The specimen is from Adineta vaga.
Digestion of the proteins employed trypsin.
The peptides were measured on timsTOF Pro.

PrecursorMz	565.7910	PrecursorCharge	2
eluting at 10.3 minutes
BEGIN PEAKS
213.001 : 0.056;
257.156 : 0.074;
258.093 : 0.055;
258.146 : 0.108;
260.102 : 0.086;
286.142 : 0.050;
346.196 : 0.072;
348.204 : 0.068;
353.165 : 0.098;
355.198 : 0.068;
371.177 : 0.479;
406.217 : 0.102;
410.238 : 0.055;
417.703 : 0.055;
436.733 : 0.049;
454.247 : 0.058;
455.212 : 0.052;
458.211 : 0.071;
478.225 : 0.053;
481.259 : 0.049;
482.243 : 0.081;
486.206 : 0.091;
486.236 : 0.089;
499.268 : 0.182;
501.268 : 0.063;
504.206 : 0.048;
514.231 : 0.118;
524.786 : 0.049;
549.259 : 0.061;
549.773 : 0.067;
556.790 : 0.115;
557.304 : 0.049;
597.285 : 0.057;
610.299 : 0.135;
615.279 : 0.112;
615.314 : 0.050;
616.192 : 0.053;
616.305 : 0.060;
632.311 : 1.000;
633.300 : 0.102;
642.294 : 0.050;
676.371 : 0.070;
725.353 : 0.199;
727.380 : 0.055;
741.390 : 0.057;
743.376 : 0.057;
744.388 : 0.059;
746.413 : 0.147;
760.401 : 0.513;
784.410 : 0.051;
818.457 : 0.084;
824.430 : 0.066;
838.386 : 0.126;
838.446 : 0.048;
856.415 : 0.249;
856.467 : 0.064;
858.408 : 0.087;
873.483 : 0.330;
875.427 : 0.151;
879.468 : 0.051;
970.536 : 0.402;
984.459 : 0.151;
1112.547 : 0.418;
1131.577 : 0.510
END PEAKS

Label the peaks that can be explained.
406.217 = y3 +MQK; 632.311 = y5 +PE; 760.401 = y6 +K; 873.483 = y7 +L; 970.536 = y8 +P; 258.093 = b2 +C(cam)P; 371.177 = b3 +L; 499.268 = b4 +K; 725.353 = b6 +PE; 856.415 = b7 +M; 984.459 = b8 +Q; 258.146 = y2-NH3; 615.279 = y5-NH3; 743.376 = y6-NH3; 856.467 = y7-NH3; 353.165 = b3-H2O; 481.259 = b4-H2O; 482.243 = b4-NH3; 838.386 = b7-H2O; 556.790 = precursor-H2O²⁺; 355.198 = int KPE; 486.236 = int KPEM

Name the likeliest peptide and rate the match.
C(cam)PLKPEMQK - confident